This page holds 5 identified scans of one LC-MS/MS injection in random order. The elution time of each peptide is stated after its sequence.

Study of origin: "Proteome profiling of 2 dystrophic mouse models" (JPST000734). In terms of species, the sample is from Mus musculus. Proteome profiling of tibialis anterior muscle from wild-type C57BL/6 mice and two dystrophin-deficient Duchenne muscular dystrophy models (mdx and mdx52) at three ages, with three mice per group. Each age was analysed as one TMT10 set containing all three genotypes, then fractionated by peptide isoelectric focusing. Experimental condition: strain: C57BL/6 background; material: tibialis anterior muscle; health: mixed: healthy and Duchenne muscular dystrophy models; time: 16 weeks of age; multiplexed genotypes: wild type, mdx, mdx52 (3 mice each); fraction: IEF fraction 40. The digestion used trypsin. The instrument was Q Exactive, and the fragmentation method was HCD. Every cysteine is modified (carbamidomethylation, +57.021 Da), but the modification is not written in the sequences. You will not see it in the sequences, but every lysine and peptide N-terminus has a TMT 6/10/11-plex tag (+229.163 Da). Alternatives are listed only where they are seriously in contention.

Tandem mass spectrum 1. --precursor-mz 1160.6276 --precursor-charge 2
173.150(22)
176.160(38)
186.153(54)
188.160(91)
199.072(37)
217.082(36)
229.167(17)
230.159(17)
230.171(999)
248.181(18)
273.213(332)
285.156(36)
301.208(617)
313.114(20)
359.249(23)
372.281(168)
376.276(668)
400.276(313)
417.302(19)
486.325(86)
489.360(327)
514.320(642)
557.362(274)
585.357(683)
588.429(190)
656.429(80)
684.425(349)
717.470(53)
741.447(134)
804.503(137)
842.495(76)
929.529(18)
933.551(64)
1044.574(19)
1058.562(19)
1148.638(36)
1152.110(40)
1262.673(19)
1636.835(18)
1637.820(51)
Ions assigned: 199.072 = int. SE-H2O; 217.082 = int. SE; 230.171 = intact tag; 273.213 = a1; 285.156 = int. VNA; 301.208 = b1; 359.249 = y1-NH3; 372.281 = a2; 376.276 = y1; 400.276 = b2; 486.325 = a3; 489.360 = y2; 514.320 = b3; 557.362 = a4; 585.357 = b4; 588.429 = y3; 656.429 = a5; 684.425 = b5; 717.470 = y4; 741.447 = b6; 804.503 = y5; 842.495 = b7; 929.529 = b8; 933.551 = y6; 1044.574 = y7-NH3; 1058.562 = b9; 1148.638 = y8; 1152.110 = precursor-NH3++; 1262.673 = y9; 1636.835 = y13
Interpretation: AVNAVGTSENSQESEVIK (0.99)
Eluted at 38.7 min

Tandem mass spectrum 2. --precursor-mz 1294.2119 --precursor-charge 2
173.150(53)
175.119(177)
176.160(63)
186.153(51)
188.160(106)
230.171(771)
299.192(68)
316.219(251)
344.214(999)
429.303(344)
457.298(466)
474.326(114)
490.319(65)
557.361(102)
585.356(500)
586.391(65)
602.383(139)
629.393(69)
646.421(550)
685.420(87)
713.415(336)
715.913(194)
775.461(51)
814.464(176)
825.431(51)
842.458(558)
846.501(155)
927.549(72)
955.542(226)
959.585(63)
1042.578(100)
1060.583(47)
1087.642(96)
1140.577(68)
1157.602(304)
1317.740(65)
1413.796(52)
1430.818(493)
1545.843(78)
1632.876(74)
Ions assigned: 175.119 = y1; 230.171 = intact tag; 316.219 = a1; 344.214 = b1; 429.303 = a2; 457.298 = b2; 557.361 = a3; 585.356 = b3; 629.393 = y4-NH3; 646.421 = y4; 685.420 = a4; 713.415 = b4; 715.913 = y11++; 775.461 = y5; 814.464 = a5; 825.431 = b5-NH3; 842.458 = b5; 846.501 = y6; 927.549 = a6; 955.542 = b6; 959.585 = y7; 1042.578 = b7; 1087.642 = y8; 1140.577 = b8-NH3; 1157.602 = b8; 1317.740 = y10; 1413.796 = y11-NH3; 1430.818 = y11; 1545.843 = y12; 1632.876 = y13
Interpretation: NLQQEISDLTEQIAEGGKR (0.99)
Eluted at 48.9 min

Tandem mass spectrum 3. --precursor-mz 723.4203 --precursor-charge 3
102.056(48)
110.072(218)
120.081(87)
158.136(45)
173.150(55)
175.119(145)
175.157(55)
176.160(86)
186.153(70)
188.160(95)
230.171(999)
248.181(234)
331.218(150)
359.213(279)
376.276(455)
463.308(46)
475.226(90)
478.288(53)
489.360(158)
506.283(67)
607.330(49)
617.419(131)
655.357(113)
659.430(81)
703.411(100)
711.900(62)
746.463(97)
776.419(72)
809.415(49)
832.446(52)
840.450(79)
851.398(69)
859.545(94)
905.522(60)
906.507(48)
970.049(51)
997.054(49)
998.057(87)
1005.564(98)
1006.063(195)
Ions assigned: 102.056 = immonium E; 120.081 = immonium F; 230.171 = intact tag; 331.218 = a1; 359.213 = b1; 376.276 = y1; 478.288 = a2; 489.360 = y2; 506.283 = b2; 607.330 = b3; 617.419 = y3; 655.357 = b7++; 659.430 = y7++; 711.900 = b8++; 746.463 = y4; 776.419 = b9++; 840.450 = b10++; 851.398 = b5; 859.545 = y5; 905.522 = y11++
Interpretation: EFTDETKLEQLK (0.99)
Eluted at 46.3 min

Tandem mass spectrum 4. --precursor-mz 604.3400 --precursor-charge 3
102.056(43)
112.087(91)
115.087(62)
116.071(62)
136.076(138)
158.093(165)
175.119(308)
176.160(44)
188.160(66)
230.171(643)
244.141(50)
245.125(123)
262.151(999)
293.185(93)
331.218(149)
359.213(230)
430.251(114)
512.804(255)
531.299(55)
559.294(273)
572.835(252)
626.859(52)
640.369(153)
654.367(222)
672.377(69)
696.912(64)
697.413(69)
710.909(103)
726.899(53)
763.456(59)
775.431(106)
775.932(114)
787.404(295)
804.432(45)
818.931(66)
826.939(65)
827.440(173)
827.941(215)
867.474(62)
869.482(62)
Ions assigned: 102.056 = immonium E; 112.087 = immonium R-NH3; 136.076 = immonium Y; 158.093 = y1-NH3; 175.119 = y1; 230.171 = intact tag; 244.141 = y2-H2O; 245.125 = y2-NH3; 262.151 = y2; 331.218 = a1; 359.213 = b1; 430.251 = b2; 512.804 = y6++; 531.299 = a3; 559.294 = b3; 572.835 = b6++; 626.859 = y8++; 654.367 = b7++; 672.377 = b4; 710.909 = b8++; 726.899 = y10++; 763.456 = int. KYLE; 775.431 = b9++; 775.932 = b9++ isotope; 787.404 = b5
Interpretation: EAELDKYLESR (0.99)
Eluted at 42.7 min

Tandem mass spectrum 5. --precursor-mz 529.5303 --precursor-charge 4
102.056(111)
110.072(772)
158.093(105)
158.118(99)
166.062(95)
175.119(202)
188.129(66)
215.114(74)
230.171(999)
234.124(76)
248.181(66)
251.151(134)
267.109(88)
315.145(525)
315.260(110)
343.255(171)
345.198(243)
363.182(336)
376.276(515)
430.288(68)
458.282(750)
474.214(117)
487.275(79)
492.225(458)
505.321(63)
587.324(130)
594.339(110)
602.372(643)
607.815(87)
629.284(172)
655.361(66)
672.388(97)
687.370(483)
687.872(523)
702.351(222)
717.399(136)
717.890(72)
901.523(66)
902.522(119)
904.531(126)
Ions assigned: 102.056 = immonium E; 110.072 = immonium H; 158.093 = y1-NH3; 175.119 = y1; 215.114 = y2-NH3; 230.171 = intact tag; 251.151 = int. IH; 267.109 = int. HE; 315.145 = y5++; 345.198 = b1; 363.182 = y3; 430.288 = a2; 458.282 = b2; 474.214 = y4-H2O; 492.225 = y4; 587.324 = b3; 594.339 = b6++; 629.284 = y5; 672.388 = int. DQKA; 687.370 = b8++; 687.872 = b8++ isotope; 702.351 = b4
Interpretation: DIEDQKADIHEMGR (0.99)
Eluted at 32.1 min